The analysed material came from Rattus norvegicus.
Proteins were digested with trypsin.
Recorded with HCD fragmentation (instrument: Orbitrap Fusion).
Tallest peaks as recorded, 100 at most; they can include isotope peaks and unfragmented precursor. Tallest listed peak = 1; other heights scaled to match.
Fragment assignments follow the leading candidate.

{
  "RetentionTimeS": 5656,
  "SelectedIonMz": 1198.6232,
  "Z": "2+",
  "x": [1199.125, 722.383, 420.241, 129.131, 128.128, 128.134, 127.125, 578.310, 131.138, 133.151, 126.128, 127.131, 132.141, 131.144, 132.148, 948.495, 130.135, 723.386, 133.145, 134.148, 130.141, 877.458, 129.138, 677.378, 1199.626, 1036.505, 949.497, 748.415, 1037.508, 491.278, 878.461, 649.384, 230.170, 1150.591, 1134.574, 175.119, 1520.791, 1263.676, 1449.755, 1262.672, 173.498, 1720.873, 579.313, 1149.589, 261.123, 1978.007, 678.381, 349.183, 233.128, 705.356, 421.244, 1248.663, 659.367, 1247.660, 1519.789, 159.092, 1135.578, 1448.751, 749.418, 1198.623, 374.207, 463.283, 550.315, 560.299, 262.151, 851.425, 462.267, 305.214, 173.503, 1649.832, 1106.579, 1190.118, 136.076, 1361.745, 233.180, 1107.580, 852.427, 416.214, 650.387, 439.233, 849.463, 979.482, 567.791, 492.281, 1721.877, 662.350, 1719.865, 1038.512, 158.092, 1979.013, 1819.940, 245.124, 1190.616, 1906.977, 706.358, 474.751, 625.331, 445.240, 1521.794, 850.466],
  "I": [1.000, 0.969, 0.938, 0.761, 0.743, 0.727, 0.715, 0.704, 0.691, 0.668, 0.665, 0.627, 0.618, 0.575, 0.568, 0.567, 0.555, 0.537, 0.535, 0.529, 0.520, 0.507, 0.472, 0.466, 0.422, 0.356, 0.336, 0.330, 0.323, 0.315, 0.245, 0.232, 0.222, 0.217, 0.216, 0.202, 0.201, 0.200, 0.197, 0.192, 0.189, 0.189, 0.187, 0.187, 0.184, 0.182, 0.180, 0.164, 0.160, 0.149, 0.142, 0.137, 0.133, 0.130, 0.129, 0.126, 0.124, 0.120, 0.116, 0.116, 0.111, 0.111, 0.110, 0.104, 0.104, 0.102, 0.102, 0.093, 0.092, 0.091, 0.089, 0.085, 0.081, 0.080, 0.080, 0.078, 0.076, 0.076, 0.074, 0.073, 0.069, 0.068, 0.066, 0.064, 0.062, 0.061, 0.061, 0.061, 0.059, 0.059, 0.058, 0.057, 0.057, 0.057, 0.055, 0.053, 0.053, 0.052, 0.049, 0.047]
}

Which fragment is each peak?
126.128 (tag reporter), 127.125 (tag reporter), 127.131 (tag reporter), 128.128 (tag reporter), 128.134 (tag reporter), 129.131 (tag reporter), 129.138 (tag reporter), 130.135 (tag reporter), 130.141 (tag reporter), 131.138 (tag reporter), 131.144 (tag reporter), 132.141 (tag reporter), 132.148 (tag reporter), 133.145 (tag reporter), 133.151 (tag reporter), 134.148 (tag reporter), 136.076 (Y immonium), 158.092 (y1-NH3), 159.092 (W immonium), 175.119 (y1), 233.128 (int. PY-CO), 245.124 (y2-NH3), 261.123 (int. PY), 262.151 (y2), 305.214 (whole tag), 349.183 (y3), 374.207 (int. PYL), 420.241 (b1), 421.244 (b1 iso1), 445.240 (y4-NH3), 462.267 (y4), 463.283 (a2), 491.278 (b2), 492.281 (b2 iso1), 550.315 (a3), 560.299 (b3-H2O), 578.310 (b3), 579.313 (b3 iso1), 625.331 (y5), 649.384 (a4), 650.387 (a4 iso1), 659.367 (b4-H2O), 677.378 (b4), 678.381 (b4 iso1), 705.356 (y6-NH3), 706.358 (y6-NH3 iso1), 722.383 (y6), 723.386 (y6 iso1), 748.415 (b5), 749.418 (b5 iso1), 849.463 (a6), 850.466 (a6 iso1), 851.425 (y7), 852.427 (y7 iso1), 877.458 (b6), 878.461 (b6 iso1), 948.495 (b7), 949.497 (b7 iso1), 979.482 (y8), 1036.505 (y9), 1037.508 (y9 iso1), 1038.512 (y9 iso2), 1106.579 (a8), 1107.580 (a8 iso1), 1134.574 (b8), 1135.578 (b8 iso1), 1149.589 (y10), 1150.591 (y10 iso1), 1190.118 (p-NH3 2+), 1190.616 (p-NH3 2+ iso1), 1198.623 (p 2+), 1247.660 (b9), 1248.663 (b9 iso1), 1262.672 (y11), 1263.676 (y11 iso1), 1448.751 (y12), 1449.755 (y12 iso1), 1519.789 (y13), 1520.791 (y13 iso1), 1521.794 (y13 iso2), 1719.865 (y15)

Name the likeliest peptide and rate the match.
(+304.21)-DASVAEAWLLGQEPYLSSR
Certainty: secure
Alternatives: none close